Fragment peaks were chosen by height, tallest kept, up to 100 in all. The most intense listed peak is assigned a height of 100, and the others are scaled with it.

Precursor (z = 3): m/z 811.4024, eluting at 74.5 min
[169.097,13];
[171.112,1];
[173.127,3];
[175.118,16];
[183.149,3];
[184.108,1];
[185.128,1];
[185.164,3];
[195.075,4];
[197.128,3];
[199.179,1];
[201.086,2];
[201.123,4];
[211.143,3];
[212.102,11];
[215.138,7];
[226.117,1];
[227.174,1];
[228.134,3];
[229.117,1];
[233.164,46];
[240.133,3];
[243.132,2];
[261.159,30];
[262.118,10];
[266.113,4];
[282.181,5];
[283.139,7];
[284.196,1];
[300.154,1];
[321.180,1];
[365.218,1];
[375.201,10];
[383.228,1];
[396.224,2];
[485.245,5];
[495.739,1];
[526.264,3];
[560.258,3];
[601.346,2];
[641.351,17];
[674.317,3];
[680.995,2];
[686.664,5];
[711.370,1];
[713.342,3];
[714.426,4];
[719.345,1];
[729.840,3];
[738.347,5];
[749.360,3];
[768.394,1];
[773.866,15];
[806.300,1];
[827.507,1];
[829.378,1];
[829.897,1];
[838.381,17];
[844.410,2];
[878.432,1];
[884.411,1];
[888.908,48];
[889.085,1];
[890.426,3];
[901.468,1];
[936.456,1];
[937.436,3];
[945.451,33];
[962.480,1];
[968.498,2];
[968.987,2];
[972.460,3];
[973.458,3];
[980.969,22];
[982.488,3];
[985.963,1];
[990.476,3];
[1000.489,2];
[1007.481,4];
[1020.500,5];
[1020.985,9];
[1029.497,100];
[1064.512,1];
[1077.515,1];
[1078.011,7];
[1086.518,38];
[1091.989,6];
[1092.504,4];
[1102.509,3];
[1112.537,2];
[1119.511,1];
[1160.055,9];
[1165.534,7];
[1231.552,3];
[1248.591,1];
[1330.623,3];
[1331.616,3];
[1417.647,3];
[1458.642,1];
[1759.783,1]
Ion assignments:
175.118	y1
485.245	y3
641.351	y4
321.180	y4(2+)
990.476	y7
495.739	y7(2+)
1119.511	y8
560.258	y8(2+)
674.317	y10(2+)
738.347	y11(2+)
773.866	y12(2+)
838.381	y13(2+)
888.908	y14(2+)
945.451	y15(2+)
980.969	y16(2+)
1029.497	y17(2+)
686.664	y17(3+)
1086.518	y18(2+)
1160.055	y19(2+)
261.159	b2
375.201	b3
972.460	y7-H2O
973.458	y7-NH3
729.840	y11-NH3(2+)
829.378	y13-H2O(2+)
1759.783	y14-NH3
1020.500	y17-H2O(2+)
1020.985	y17-NH3(2+)
1077.515	y18-H2O(2+)
1078.011	y18-NH3(2+)
526.264	b5-NH3
233.164	a2
169.097	internal PA
184.108	internal NP-CO
185.128	internal AL
197.128	internal LT-H2O
201.086	internal EA
201.123	internal VE-CO
212.102	internal NP
215.138	internal LT
228.134	internal QV
229.117	internal VE
262.118	internal FN
282.181	internal PAL
283.139	internal NPA
383.228	internal PALT
396.224	internal NPAL
Putative peptide: IFNPALTEAQVEEYADRFYR
Certainty: 0.99
Next best: none
Modifications: none
Elemental formula: C111H162N28O34
Calculated mass: 2431.1808 Da
Bonds covered: 15 of 19
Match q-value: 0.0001
Observed mass: 2431.185 Da

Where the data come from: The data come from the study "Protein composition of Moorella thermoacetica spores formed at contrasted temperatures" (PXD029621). Species of origin: Moorella thermoacetica ATCC 39073. Sample conditions: strain: ATCC 39073; material: spores; treatment: sporulation at 55 °C; medium: meat liver agar; extract: total spore protein extract. Peptides were generated by digestion with trypsin. MS/MS on Exactive Plus, fragmentation by HCD.